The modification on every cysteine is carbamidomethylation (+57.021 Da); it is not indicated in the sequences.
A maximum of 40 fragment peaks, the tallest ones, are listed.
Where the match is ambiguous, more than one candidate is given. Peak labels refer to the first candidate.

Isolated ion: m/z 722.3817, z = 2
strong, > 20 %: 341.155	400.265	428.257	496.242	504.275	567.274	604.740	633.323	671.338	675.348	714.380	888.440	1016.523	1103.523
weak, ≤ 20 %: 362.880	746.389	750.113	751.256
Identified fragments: {"504.28": "y4", "675.35": "y6 +GN", "746.39": "y7 +A", "888.44": "y9 +AA", "1016.52": "y10 +Q", "1103.52": "y11 +S", "428.26": "b5"}
Plausible peptides:
- VGALSQAAAGNSELR, probability 90%
PTMs: none
Calculated mass: 1442.7478 Da
Precursor error: +0.8 ppm
Bond coverage: 6 of 14
Source protein: SET domain-containing protein (CHLRE_12g541777v5, A0A2K3D711)
Taxon: Chlamydomonas reinhardtii
Observed mass: 1442.749 Da
Stretches of unproven order: V1-L4, G10-N11, S12-R15

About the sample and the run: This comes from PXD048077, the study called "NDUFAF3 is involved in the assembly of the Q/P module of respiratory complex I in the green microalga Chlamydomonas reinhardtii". In terms of species, the sample is from Chlamydomonas reinhardtii. Sample conditions: material: purified mitochondria; extract: immunoprecipitation eluate. Proteolytic enzyme: trypsin. Data acquired on Q Exactive.